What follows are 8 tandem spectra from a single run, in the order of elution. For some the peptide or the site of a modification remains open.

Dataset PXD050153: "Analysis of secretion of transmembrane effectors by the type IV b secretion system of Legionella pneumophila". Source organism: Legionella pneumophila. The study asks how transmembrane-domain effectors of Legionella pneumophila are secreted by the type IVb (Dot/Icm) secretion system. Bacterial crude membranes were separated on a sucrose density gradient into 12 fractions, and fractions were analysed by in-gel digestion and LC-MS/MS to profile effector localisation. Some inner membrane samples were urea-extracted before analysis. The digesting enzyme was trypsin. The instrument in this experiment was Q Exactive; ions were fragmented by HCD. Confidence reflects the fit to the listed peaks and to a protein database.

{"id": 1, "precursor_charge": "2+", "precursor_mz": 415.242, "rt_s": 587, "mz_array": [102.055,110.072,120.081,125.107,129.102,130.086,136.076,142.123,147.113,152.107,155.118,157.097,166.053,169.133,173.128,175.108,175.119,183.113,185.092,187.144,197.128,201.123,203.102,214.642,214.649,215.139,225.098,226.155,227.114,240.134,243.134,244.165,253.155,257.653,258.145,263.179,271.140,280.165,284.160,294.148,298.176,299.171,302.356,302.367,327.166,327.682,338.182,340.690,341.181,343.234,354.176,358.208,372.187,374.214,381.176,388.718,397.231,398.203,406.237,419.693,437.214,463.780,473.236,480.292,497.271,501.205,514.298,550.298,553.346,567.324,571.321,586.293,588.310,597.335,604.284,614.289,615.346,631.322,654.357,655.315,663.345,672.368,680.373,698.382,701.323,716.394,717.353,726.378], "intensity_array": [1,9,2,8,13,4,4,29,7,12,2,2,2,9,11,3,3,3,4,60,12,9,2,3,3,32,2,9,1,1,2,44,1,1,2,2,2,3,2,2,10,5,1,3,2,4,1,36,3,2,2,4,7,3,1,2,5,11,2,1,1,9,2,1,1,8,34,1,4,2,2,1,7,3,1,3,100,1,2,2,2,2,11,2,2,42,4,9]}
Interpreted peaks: 147.113: y1 +K, 244.165: y2 +P, 358.208: y3 +N, 514.298: y5 +VG, 257.653: y5^2, 615.346: y6 +T, 716.394: y7 +T, 215.139: b2 +LT, 129.102: y1-H2O, 130.086: y1-NH3, 226.155: y2-H2O, 341.181: y3-NH3, 398.203: y4-NH3, 497.271: y5-NH3, 597.335: y6-H2O, 299.171: y6-H2O^2, 698.382: y7-H2O, 197.128: b2-H2O, 298.176: b3-H2O, 187.144: a2, 406.237: precursor-H2O^2, 157.097: VG internal, 173.128: TV-CO internal, 175.108: TT-CO internal, 183.113: TV-H2O internal, 185.092: TT-H2O internal, 201.123: TV internal, 203.102: TT internal, 240.134: TVG-H2O internal, 258.145: TVG internal, 271.140: VGN internal, 372.187: TVGN internal
Putative peptide: LTTVGNPK
Assignment confidence: probable, 95%
Lower-ranked matches: none
Monoisotopic mass: 828.4705 Da

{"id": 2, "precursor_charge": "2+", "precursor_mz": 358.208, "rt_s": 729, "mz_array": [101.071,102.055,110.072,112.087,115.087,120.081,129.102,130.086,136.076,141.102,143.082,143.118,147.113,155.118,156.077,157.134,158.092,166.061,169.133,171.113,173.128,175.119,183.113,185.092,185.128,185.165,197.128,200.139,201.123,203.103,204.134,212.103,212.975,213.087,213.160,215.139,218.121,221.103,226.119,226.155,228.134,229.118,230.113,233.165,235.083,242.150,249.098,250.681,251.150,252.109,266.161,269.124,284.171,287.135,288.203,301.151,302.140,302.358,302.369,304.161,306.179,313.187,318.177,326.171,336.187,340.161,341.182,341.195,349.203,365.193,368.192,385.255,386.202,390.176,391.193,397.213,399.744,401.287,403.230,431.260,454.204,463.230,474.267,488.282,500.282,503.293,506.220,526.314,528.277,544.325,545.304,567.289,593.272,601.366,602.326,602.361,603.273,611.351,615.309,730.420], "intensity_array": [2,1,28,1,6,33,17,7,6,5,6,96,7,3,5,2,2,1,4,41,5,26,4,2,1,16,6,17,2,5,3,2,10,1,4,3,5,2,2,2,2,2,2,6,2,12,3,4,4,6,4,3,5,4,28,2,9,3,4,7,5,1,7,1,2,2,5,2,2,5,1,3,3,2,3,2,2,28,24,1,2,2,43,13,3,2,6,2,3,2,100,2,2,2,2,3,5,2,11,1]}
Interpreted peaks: 175.119: y1 +R, 304.161: y2 +E, 403.230: y3 +V, 474.267: y4 +A, 545.304: y5 +A, 171.113: b2 +GL, 242.150: b3 +A, 313.187: b4 +A, 158.092: y1-NH3, 287.135: y2-NH3, 386.202: y3-NH3, 528.277: y5-NH3, 143.118: a2, 349.203: precursor-H2O^2, 115.087: AA-CO internal, 143.082: AA internal, 157.134: LA-CO internal, 185.128: LA internal, 201.123: VE-CO internal, 229.118: VE internal, 102.055: imm E, 112.087: imm R-NH3
Putative peptide: GLAAVER
Assignment confidence: favoured, 75%
Lower-ranked matches: none

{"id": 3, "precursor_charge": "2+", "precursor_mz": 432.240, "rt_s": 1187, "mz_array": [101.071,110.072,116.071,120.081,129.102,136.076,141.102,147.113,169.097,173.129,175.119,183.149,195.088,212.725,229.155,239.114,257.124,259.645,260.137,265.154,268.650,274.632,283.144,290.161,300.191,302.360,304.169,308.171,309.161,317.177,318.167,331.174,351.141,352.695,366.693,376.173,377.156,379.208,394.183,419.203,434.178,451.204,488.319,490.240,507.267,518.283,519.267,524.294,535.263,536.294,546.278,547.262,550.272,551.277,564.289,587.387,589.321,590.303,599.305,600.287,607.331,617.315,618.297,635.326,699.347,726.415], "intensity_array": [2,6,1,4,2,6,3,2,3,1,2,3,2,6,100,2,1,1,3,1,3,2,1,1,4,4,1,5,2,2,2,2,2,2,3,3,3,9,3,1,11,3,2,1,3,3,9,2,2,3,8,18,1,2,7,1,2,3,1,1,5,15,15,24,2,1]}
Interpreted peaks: no ion series assigned
Putative peptide: unknown

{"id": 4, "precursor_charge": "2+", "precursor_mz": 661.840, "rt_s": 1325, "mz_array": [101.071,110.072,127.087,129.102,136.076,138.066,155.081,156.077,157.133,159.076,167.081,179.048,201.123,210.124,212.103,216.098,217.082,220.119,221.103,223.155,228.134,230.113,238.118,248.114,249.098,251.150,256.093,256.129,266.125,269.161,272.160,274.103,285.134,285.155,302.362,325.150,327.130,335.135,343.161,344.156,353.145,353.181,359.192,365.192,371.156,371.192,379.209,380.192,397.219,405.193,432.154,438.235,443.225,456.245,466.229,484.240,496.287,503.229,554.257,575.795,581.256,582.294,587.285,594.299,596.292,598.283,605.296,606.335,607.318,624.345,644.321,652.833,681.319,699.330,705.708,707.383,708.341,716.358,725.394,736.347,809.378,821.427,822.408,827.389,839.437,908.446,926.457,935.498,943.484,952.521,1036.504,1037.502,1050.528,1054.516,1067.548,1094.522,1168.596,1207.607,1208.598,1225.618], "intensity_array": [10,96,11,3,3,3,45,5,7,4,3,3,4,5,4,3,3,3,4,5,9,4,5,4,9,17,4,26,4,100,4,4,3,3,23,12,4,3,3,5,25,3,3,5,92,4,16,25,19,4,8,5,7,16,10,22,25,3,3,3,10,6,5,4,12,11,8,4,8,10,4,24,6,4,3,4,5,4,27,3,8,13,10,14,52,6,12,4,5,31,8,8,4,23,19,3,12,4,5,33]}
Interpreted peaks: no ion series assigned
Putative peptide: unassigned

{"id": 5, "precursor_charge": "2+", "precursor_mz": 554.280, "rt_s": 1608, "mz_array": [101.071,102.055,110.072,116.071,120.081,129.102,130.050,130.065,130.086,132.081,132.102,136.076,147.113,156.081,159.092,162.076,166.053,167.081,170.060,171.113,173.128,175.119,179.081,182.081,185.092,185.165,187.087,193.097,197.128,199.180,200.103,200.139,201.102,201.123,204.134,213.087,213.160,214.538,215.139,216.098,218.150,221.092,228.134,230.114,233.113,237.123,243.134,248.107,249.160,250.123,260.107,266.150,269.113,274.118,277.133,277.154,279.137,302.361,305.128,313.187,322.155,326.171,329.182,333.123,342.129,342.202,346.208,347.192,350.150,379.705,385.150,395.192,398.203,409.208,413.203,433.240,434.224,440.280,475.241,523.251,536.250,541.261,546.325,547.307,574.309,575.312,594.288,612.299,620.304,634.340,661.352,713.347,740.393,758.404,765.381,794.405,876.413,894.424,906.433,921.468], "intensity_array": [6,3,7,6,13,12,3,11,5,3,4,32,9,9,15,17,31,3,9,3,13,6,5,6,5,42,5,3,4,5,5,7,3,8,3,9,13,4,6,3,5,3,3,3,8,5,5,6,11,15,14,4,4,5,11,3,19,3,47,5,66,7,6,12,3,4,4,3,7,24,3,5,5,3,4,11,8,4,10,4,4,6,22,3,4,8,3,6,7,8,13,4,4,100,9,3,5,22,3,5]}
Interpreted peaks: 147.113: y1 +K, 218.150: y2 +A, 346.208: y3 +Q, 433.240: y4 +S, 546.325: y5 +L, 661.352: y6 +D, 758.404: y7 +P, 379.705: y7^2, 921.468: y8 +Y, 350.150: b2 +WY, 129.102: y1-H2O, 130.086: y1-NH3, 200.139: y2-H2O, 201.123: y2-NH3, 329.182: y3-NH3, 740.393: y7-H2O, 322.155: a2, 326.171: PDL internal, 413.203: PDLS internal, 541.261: PDLSQ internal, 612.299: PDLSQA internal, 101.071: imm Q, 136.076: imm Y, 159.092: imm W
Putative peptide: WYPDLSQAK
Assignment confidence: secure, 99%
Lower-ranked matches: none
Monoisotopic mass: 1106.5397 Da

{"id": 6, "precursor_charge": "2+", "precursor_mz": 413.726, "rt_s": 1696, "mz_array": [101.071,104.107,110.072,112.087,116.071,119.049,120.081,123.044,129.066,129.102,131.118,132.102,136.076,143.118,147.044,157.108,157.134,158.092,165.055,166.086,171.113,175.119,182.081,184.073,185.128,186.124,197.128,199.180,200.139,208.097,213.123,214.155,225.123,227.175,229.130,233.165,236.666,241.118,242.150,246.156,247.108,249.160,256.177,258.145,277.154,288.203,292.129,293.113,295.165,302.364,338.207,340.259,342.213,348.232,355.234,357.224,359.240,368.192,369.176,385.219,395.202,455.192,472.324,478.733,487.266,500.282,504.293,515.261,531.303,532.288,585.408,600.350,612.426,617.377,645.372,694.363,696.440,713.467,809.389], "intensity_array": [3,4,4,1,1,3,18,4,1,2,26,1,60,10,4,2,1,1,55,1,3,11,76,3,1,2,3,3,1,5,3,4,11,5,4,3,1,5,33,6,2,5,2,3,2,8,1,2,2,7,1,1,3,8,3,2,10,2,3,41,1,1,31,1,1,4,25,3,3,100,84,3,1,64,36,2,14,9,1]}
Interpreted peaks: no ion series assigned
Putative peptide: no reliable match

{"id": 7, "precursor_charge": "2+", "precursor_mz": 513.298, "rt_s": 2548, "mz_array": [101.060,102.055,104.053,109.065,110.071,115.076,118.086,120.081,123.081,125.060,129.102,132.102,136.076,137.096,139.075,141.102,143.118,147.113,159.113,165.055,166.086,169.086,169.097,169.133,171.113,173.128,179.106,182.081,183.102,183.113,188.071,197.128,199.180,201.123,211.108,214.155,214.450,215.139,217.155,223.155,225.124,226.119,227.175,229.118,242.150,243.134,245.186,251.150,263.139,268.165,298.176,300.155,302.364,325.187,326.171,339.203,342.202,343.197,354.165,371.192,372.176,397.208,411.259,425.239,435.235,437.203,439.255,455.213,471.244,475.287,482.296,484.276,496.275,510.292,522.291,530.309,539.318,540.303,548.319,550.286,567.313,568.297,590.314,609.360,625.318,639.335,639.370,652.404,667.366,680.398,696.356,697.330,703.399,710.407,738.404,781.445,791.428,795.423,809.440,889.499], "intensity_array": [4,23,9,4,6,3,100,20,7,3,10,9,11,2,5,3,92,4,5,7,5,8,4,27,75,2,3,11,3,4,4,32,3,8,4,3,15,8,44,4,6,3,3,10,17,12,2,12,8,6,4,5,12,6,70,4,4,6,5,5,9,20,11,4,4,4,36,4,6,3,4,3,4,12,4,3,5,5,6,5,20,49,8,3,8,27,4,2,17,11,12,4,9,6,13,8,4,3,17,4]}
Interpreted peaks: 118.086: y1 +V, 217.155: y2 +V, 171.113: b2 +GI, 242.150: b3 +A, 339.203: b4 +P, 567.313: b6 +VE, 680.398: b7 +I, 809.440: b8 +E, 791.428: b8-H2O, 143.118: a2, 214.155: a3, 539.318: a6, 652.404: a7, 781.445: a8, 268.165: APV internal, 326.171: PVE internal, 342.202: VEI internal, 354.165: EIE-H2O internal, 372.176: EIE internal, 397.208: APVE internal, 439.255: PVEI internal, 471.244: VEIE internal, 568.297: PVEIE internal, 667.366: PVEIEV internal, 102.055: imm E
Putative peptide: GIAPVEIEVV
Assignment confidence: probable, 90%
Lower-ranked matches: none
Monoisotopic mass: 1024.5805 Da

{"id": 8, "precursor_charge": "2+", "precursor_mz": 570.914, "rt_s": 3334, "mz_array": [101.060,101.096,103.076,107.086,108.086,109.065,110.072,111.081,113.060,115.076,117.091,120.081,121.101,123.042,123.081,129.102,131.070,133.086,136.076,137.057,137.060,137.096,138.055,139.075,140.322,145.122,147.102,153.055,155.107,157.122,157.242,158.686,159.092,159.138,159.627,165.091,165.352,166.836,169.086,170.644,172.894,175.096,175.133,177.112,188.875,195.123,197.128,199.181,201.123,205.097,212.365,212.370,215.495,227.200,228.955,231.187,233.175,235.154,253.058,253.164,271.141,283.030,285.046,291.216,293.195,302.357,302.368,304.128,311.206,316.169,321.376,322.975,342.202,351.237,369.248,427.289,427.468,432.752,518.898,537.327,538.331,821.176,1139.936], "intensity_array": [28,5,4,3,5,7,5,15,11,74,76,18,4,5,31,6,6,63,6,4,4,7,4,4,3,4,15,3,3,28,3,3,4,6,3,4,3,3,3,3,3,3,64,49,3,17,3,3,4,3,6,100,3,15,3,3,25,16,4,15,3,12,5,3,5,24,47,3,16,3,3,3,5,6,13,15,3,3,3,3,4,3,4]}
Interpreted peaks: no ion series assigned
Putative peptide: unidentified